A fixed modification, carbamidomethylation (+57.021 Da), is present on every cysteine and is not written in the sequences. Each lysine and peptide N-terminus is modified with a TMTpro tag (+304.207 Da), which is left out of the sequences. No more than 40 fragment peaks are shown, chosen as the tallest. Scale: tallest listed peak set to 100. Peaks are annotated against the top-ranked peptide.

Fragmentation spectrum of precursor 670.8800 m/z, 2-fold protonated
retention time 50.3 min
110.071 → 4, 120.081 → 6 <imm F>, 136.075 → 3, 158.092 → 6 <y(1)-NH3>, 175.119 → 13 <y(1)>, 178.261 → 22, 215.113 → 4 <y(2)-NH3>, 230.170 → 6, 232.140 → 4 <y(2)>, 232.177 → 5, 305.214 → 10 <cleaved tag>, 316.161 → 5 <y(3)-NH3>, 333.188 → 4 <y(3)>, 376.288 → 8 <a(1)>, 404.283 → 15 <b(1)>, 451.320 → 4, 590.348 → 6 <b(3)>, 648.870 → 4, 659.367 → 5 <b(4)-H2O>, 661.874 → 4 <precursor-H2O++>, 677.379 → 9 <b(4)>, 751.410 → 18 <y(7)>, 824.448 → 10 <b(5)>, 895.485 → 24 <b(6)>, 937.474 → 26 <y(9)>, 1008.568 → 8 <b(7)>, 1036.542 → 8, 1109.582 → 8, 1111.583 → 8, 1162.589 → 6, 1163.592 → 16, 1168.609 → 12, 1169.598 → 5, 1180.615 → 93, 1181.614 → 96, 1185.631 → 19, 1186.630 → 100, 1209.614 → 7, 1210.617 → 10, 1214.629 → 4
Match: VGESFALTGR
Match confidence: 99%
Other contenders: none
Chemical formula: C53[13C]7H98N14[15N]2O18 | Calculated monoisotopic mass: 1339.7421 Da | Precursor mass error: +2.5 ppm | Cleavages seen: 8 of 9 | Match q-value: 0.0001 | Protein: Titin (Ttn, A2ASS6) | Protein's organism: Mus musculus | Precursor neutral mass: 1339.745 Da

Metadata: Sample source (organism): Mus musculus. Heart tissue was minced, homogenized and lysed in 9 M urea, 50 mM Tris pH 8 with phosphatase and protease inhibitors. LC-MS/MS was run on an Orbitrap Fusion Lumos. Recorded for this sample: material: heart. Protease: trypsin. Fragmentation was carried out by HCD, with Orbitrap Fusion Lumos as the instrument.